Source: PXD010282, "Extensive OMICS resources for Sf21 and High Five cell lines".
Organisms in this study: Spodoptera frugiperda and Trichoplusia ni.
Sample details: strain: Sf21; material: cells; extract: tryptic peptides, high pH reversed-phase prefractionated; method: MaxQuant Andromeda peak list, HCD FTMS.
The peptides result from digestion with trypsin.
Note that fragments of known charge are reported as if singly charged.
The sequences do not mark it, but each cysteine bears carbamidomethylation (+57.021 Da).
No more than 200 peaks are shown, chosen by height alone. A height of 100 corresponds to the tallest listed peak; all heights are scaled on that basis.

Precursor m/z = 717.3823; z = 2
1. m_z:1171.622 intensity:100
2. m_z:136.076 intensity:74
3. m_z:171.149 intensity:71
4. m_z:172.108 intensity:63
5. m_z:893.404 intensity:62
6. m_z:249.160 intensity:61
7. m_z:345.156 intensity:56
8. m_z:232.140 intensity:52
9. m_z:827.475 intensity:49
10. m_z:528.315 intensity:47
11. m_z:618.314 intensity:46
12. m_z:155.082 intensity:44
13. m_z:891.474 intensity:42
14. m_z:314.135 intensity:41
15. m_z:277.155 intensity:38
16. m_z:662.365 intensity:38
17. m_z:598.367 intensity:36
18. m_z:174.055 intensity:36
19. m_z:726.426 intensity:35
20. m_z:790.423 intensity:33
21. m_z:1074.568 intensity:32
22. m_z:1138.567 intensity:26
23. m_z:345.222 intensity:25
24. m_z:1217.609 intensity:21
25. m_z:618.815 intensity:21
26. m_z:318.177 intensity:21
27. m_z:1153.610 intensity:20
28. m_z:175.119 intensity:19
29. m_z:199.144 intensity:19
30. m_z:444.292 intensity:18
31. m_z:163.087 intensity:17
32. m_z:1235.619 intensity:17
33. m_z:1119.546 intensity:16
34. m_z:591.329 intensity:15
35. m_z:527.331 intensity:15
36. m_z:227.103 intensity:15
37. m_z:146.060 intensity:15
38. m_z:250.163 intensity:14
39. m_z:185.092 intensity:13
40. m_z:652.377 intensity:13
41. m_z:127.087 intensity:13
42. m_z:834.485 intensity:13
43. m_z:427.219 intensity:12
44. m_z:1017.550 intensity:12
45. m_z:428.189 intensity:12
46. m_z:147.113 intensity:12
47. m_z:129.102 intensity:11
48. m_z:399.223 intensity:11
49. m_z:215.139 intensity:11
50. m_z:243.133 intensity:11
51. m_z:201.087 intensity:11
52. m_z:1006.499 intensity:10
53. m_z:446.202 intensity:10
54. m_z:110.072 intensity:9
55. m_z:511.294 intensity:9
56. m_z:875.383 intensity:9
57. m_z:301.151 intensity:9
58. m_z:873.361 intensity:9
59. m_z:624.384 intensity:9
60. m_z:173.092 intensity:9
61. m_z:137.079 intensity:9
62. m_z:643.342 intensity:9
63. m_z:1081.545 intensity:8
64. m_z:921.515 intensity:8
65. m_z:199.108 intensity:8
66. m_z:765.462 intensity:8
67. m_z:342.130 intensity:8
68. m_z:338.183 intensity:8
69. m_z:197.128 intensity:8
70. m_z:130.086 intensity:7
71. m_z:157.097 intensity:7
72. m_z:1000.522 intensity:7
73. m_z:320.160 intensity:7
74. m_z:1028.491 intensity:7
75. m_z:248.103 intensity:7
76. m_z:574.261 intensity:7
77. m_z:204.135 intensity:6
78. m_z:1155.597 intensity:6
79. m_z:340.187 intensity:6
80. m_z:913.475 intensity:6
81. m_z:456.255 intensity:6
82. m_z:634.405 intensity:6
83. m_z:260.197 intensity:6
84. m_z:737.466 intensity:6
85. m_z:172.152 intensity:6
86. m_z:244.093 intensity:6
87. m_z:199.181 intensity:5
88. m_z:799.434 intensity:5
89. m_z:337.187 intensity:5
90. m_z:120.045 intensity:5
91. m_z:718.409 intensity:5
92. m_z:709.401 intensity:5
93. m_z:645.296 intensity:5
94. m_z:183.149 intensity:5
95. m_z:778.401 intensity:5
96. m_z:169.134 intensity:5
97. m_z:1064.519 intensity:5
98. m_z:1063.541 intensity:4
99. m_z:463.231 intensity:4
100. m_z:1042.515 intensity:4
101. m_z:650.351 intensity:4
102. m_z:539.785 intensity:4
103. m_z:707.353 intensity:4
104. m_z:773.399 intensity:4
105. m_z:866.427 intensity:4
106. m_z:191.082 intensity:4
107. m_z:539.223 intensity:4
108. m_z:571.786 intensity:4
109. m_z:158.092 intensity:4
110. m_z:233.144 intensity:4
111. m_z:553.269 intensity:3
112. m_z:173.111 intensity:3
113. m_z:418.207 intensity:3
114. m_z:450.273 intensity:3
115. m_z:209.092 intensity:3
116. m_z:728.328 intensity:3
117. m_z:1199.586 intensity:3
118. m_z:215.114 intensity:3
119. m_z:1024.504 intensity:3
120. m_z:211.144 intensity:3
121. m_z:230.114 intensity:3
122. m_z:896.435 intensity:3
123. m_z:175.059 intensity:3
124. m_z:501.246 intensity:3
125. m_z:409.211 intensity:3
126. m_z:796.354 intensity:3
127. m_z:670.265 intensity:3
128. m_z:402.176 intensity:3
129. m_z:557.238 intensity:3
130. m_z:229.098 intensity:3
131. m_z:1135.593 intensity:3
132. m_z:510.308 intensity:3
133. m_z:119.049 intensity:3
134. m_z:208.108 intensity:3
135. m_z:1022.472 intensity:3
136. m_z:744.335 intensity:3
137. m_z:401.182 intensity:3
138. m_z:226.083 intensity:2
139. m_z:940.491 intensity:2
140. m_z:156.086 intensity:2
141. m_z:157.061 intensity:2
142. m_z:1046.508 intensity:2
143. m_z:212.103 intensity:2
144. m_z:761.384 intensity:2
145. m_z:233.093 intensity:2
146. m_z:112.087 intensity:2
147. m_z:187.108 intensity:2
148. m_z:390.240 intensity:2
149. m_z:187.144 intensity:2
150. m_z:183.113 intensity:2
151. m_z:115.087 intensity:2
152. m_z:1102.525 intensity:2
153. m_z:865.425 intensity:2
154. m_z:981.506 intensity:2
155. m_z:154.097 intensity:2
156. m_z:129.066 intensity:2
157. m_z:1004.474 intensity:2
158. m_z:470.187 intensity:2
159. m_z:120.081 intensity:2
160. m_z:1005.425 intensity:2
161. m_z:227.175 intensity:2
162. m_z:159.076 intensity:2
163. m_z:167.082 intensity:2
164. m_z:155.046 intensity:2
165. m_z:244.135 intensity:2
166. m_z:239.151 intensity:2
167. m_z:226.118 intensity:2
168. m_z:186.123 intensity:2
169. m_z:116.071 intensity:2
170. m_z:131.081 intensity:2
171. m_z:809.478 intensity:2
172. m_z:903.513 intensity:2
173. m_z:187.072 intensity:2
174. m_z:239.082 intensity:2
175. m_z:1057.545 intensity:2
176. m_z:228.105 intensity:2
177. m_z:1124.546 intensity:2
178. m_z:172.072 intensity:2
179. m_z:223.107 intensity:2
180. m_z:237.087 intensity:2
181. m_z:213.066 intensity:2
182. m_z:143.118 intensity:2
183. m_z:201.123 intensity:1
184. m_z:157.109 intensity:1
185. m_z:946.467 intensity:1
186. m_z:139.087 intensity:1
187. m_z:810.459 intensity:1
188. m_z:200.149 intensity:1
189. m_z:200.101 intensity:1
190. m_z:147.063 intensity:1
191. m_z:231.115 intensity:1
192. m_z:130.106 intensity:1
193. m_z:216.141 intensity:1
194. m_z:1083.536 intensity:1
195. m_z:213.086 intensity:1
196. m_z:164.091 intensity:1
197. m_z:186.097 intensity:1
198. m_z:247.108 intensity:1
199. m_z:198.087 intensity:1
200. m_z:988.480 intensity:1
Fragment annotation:
175.119	y1
232.140	y2
345.222	y3
444.292	y4
591.329	y5
662.365	y6
790.423	y7
891.474	y8
1081.545	y9
1138.567	y10
1235.619	y11
618.314	y11++
199.144	b2
157.109	y1-H2O
158.092	y1-NH3
215.114	y2-NH3
527.331	y5-CH4SO
598.367	y6-CH4SO
726.426	y7-CH4SO
773.399	y7-NH3
827.475	y8-CH4SO
1017.550	y9-CH4SO
1063.541	y9-H2O
1064.519	y9-NH3
1074.568	y10-CH4SO
1171.622	y11-CH4SO
1217.609	y11-H2O
171.149	a2
301.151	internal TQA
345.156	internal PGW(kyn)
446.202	internal PGW(kyn)T
574.261	internal PGW(kyn)TQ
645.296	internal PGW(kyn)TQA
112.087	imm R-NH3
172.152	a2 M+1
200.149	b2 M+1
233.144	y2 M+1
618.815	y11++ M+1
Likeliest peptide: VVPGW(kyn)TQAM(ox)VIGR
P(correct): 90%
Formula: C63H104N18O18S; Calculated monoisotopic mass: 1432.7497 Da; Error: +0.3 ppm; Backbone bonds with an ion: 11 of 12; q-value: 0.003; Residues whose order the peaks leave open: none